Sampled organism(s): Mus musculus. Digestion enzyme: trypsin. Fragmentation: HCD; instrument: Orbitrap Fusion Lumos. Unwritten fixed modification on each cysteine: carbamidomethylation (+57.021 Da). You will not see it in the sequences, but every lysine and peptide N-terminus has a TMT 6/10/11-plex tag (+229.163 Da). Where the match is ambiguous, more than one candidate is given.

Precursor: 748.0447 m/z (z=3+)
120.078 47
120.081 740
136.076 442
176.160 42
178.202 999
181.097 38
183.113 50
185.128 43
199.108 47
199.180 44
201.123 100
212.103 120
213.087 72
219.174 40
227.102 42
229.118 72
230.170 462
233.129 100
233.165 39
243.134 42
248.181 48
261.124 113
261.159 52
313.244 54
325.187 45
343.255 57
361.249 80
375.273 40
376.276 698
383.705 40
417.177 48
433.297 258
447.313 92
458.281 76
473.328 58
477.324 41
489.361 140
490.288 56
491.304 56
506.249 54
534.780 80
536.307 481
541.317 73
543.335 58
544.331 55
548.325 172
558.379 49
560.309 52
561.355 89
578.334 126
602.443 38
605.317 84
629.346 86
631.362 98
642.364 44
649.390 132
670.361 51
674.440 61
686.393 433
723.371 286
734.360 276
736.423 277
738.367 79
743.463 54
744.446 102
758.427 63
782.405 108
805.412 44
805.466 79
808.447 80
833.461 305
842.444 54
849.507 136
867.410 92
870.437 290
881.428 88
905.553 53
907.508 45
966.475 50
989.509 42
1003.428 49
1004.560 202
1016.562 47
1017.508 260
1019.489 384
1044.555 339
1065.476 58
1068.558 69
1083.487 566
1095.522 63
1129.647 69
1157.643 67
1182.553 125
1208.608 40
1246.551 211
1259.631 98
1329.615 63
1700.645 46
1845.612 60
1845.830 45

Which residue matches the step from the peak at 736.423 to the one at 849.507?
The gap equals 113.084 and corresponds to leucine or isoleucine (L/I), which has a residue mass of 113.084.

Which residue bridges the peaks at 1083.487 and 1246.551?
The gap equals 163.064 and corresponds to tyrosine (Y), which has a residue mass of 163.063.

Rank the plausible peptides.
1) M(ox)IDEFSDYFLSLCK, secure, 99%

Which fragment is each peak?
imm. F (120.081); imm. Y (136.076); intact tag (230.170); y1 (376.276); b2 (490.288); y2 (536.307); b3-CH4SO (541.317); b3 (605.317); y3 (649.390); b4-CH4SO (670.361); b4 (734.360); y4 (736.423); y5 (849.507); b5 (881.428); b7-CH4SO (1019.489); b7-H2O (1065.476); b7 (1083.487); b8-CH4SO (1182.553); b8 (1246.551); b9-CH4SO (1329.615)

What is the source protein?
UDP-glucuronosyltransferase 2B17 (Ugt2b17, P17717), residues 116 to 129; the same sequence is also encoded elsewhere (other genes: 2).

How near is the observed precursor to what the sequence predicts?
The mass error is +0.9 ppm, as the calculated m/z is 748.0441.

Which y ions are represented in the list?
y1, y2, y3, y4 and y5.